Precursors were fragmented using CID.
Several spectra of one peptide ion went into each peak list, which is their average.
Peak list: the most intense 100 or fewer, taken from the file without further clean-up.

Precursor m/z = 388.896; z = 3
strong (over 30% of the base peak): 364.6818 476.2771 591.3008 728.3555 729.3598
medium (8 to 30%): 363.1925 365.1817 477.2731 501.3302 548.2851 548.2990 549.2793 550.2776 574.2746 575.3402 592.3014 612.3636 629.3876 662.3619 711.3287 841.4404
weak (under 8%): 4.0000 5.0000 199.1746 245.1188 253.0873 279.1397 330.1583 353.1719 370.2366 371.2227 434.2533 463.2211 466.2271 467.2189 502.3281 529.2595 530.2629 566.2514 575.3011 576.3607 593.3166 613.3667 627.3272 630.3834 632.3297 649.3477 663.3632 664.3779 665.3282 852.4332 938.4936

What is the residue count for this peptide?
10 residues long.

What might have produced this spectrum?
{"LIPIHDLTSR": 0.99}

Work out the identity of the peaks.
a2 (199.1746); y2-NH3 (245.1188); HD internal (253.0873); DLT internal (330.1583); y3 (363.1925); y6++ (364.6818); y6++ iso1 (365.1817); PIHD internal (463.2211); HDLT internal (467.2189); y4 (476.2771); y4 iso1 (477.2731); y5-NH3 (574.2746); y5 (591.3008); y5 iso1 (592.3014); y6-NH3 (711.3287); y6 (728.3555); y6 iso1 (729.3598); y7 (841.4404); y8 (938.4936)

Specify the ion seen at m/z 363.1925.
The signal at m/z 363.1925 corresponds to y3, namely the last 3 residues (TSR), charge 1+.

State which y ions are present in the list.
y3, y4, y5, y6, y7 and y8.